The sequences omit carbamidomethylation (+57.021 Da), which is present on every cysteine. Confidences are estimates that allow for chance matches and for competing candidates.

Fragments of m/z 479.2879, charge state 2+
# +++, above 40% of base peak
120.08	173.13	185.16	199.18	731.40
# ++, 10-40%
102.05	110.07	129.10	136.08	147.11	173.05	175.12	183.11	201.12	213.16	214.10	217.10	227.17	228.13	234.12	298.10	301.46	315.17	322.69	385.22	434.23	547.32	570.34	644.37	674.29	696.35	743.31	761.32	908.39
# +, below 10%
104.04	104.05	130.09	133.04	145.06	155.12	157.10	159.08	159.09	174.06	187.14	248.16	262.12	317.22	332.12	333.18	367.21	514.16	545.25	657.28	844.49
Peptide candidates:
1. LLSPLTSAR - 99%
Modified residues: none; Formula: C42H76N12O13; Calculated mass: 956.5655 Da; Error: -4.4 ppm; Bonds covered: 7 of 8; Precursor neutral mass: 956.561 Da; Residues whose order the peaks leave open: S7-A8
Marked peaks: 731.40 = y_7; 199.18 = a_2; 644.37 = y_6; 227.17 = b_2; 434.23 = y_4; 175.12 = y_1; 322.69 = y_6++; 547.32 = y_5; 844.49 = y_8; 333.18 = y_3

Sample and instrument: The sample was obtained from Sus scrofa domesticus. Digestion of the proteins employed trypsin. Mass spectrometer: Q Exactive HF. Fragmentation method: HCD.